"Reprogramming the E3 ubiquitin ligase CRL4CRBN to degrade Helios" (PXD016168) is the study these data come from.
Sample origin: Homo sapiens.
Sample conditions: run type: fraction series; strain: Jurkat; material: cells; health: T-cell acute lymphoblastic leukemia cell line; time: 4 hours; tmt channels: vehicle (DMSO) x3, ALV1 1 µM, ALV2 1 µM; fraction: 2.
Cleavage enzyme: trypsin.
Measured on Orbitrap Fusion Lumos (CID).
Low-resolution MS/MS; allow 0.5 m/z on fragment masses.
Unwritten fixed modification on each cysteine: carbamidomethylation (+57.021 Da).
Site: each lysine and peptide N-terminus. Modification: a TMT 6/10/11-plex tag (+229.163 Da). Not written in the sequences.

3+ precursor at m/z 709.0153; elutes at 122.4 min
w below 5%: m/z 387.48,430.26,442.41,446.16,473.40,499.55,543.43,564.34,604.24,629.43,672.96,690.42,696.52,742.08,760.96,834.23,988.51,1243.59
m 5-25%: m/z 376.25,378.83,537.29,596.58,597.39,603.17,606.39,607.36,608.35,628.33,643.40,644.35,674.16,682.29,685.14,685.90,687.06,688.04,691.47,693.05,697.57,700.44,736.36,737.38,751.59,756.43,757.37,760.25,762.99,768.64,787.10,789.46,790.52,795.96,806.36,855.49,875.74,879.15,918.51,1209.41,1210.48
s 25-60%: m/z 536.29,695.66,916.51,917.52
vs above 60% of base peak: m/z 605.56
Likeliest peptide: LWNLCPDNM[+15.9949]EACK (0.99)
Mods: oxidation on M9; Theoretical neutral mass: 2124.0208 Da; Bond coverage: 7 of 12; From protein: THO complex subunit 1 (THOC1, Q96FV9); Taxon: Homo sapiens
What each peak is: y1 (376.25) | y2 (536.29) | y2 isotope (537.29) | y8^2 (605.56) | y3 (607.36) | y3 isotope (608.35) | b3 (643.40) | b9^2 (695.66) | y4 (736.36) | y4 isotope (737.38) | b4 (756.43) | b12^2 (875.74) | b5 (916.51)